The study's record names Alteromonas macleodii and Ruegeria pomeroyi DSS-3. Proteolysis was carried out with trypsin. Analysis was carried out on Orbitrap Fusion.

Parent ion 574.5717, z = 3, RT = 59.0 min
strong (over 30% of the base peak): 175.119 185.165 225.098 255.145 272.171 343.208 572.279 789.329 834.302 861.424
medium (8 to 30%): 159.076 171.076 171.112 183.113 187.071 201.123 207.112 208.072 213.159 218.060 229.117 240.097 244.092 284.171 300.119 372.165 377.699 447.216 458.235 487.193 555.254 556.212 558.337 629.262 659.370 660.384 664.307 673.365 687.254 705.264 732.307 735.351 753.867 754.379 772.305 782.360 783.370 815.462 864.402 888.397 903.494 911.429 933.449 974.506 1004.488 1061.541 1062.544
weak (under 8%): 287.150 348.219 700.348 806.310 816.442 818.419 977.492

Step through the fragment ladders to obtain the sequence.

With a charge of 3+, the precursor at m/z 574.5717 amounts to 1720.693 Da as a neutral molecule.

In the y series, reading runs from the C-terminus and begins at water plus a proton (19.018):
y1 175.119: +156.101 = R
y2 272.171: +97.052 = P
y3 343.208: +71.037 = A
y4 458.235: +115.027 = D
y5 572.279: +114.044 = N
y6 732.307: +160.028 = C(+57.02)
y7 789.329: +57.022 = G
y8 888.397: +99.068 = V
Whole peptide (MH+) minus the last y ion: 833.30 = a stretch that the mass alone does not identify

The b-ion series, read from the N-terminus, with a start of 1.007 (one proton):
b2 225.098: +224.091 = perhaps H + S (order unknown)
b3 372.165: +147.067 = F
b4 487.193: +115.028 = D
b6 705.264: +218.071 = perhaps A + M(+15.99), or M + S (order unknown)
b7 834.302: +129.038 = E

Together the steps give <224.091>FD<218.071>EVGC[Carbamidomethyl]NDAPR, with each open stretch written as its mass.

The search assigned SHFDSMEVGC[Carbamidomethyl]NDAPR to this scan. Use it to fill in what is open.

- SH: calculated 224.091, observed 224.091
- SM: calculated 218.073, observed 218.071
The whole peptide comes to 1720.693 Da, against 1720.693 measured.

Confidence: 0.99
Ion assignments:
mz,ion
159.076,int DA-CO
175.119,y1
187.071,int DA
201.123,int EV-CO
218.060,int GC[Carbamidomethyl]
225.098,b2
229.117,int EV
255.145,y2-NH3
272.171,y2
343.208,y3
372.165,b3
458.235,y4
487.193,b4
555.254,y5-NH3
556.212,b5-H2O
572.279,y5
687.254,b6-H2O
705.264,b6
732.307,y6
772.305,y7-NH3
789.329,y7
806.310,a7
834.302,b7
888.397,y8